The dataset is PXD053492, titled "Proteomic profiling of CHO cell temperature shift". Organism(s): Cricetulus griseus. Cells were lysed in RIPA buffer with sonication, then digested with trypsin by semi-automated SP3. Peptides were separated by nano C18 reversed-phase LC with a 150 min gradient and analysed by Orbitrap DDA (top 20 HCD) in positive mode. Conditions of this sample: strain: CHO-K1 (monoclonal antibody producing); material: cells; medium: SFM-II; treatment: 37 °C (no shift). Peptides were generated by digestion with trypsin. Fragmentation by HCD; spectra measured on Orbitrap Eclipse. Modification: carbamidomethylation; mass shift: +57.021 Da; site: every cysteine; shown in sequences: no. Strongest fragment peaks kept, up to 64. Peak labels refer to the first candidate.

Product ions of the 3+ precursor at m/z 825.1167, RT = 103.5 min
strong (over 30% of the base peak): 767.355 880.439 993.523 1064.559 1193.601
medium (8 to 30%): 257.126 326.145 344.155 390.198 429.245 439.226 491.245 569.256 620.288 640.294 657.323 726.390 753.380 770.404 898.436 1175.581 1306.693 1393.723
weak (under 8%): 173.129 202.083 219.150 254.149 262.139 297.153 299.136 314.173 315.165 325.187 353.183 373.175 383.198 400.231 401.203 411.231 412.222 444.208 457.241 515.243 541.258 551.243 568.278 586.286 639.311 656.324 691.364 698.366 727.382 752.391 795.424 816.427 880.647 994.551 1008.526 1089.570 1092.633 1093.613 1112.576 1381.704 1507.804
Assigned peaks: [(383.198, "y3-17"), (400.231, "y3"), (691.364, "y13^2+"), (698.366, "b7"), (726.390, "y6"), (795.424, "b8"), (880.439, "y8-18"), (898.436, "y8"), (993.523, "y9-18"), (1092.633, "b11"), (1112.576, "y10"), (1381.704, "y13")]
Candidates: {"SPATLVEPVVVPTATLGDPTQPQR": "high"}
Mods: none
Monoisotopic mass: 2472.3224 Da
Precursor mass error: +2.4 ppm
Cleavages seen: 7 of 23
Neutral mass: 2472.328 Da